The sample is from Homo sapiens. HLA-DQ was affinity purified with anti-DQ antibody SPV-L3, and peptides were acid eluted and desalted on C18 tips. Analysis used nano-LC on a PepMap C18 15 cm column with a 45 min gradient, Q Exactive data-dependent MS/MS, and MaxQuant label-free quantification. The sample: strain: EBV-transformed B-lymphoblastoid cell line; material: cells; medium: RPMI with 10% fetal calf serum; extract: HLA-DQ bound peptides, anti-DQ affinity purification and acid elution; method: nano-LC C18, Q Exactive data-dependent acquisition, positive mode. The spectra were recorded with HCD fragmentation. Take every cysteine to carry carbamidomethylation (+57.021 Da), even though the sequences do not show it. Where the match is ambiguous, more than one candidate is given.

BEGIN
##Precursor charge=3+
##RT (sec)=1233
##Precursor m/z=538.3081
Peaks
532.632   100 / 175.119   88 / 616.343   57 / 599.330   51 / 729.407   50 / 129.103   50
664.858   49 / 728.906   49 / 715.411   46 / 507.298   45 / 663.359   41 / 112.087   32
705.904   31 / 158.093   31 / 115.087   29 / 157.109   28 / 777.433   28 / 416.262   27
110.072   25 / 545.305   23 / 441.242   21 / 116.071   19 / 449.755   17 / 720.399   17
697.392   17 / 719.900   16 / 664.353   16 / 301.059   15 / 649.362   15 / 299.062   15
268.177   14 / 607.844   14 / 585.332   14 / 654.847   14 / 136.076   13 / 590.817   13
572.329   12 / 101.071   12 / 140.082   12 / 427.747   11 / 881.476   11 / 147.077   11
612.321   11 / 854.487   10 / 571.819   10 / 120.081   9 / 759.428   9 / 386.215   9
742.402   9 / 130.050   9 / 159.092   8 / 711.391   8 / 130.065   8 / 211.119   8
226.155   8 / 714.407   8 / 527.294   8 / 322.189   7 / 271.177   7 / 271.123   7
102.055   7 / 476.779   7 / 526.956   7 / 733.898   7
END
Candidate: RKWEAARVAEQLR (confident)
Modifications: none | Elemental formula: C70H117N25O19 | Calculated mass: 1611.8958 Da | Share of listed intensity explained: 68% | Bonds covered: 11 of 12 | Precursor neutral mass: 1611.902 Da
Marked peaks: 532.63 [precursor-NH3^3], 175.12 [y(1)], 616.34 [y(5)], 599.33 [b(10)^2], 729.41 [y(12)^2 isotope], 664.86 [y(11)^2], 728.91 [y(12)^2], 715.41 [y(6)], 507.30 [y(9)^2], 663.36 [b(11)^2], 112.09 [immonium R-NH3], 158.09 [y(1)-NH3], 157.11 [y(1)-H2O], 416.26 [y(3)], 545.31 [y(4)], 441.24 [b(7)-NH3^2], 449.76 [b(7)^2], 720.40 [y(12)-NH3^2], 719.90 [b(12)^2], 268.18 [b(2)-NH3], 654.85 [b(11)-NH3^2], 590.82 [b(10)-NH3^2], 101.07 [immonium Q], 427.75 [y(7)-NH3^2], 881.48 [b(7)-NH3], 854.49 [y(7)-NH3], 571.82 [y(10)^2], 742.40 [b(6)], 159.09 [immonium W], 711.39 [b(12)-NH3^2], 714.41 [a(6)], 527.29 [y(4)-H2O], 271.18 [y(2)-NH3], 102.06 [immonium E]